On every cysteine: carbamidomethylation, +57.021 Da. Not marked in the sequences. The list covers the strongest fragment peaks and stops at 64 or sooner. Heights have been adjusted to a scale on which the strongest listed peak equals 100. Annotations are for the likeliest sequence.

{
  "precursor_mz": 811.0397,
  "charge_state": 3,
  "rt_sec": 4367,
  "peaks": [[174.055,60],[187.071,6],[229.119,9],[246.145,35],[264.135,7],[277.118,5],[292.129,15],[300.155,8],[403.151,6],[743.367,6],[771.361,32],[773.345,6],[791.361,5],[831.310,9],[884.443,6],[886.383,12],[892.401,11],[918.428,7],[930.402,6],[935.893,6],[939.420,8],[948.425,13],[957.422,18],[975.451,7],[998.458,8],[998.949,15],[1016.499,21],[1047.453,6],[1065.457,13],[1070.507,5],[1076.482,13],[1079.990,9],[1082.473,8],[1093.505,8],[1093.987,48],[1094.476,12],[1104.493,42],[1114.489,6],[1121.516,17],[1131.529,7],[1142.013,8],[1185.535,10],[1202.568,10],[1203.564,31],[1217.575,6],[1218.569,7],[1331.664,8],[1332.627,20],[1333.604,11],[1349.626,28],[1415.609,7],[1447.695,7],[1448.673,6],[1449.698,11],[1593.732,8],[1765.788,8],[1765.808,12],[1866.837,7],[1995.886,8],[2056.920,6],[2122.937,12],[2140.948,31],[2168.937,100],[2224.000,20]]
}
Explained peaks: {"y2-NH3": 229.119, "y2": 246.145, "a2": 264.135, "b2": 292.129, "ELG internal": 300.155, "y9": 1016.499, "b9-NH3": 1065.457, "y19++": 1070.507, "b9": 1082.473, "b19++": 1093.505, "y10-NH3": 1114.489, "y10": 1131.529, "y11-NH3": 1185.535, "y11": 1202.568, "y12-NH3": 1332.627, "y12": 1349.626, "b12": 1415.609, "y13": 1448.673, "b18": 2056.920, "y19-NH3": 2122.937, "b19-NH3": 2168.937, "y20-NH3": 2224.000}
Candidates, best first: {"W(kyn)TEGDFDKVFADGREELGEIN": "uncertain, 40%"}
Measured neutral mass: 2430.097 Da

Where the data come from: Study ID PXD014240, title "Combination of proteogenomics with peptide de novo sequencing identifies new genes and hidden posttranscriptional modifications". Sample: Sordaria macrospora. Sample details: strain: R19027 (wild type); genotype: wild type; genome: PRJNA391581; material: mycelium; time: 7 days; medium: BMM liquid medium; method: trypsin digestion, pH 8. Enzymatic digestion was performed using trypsin.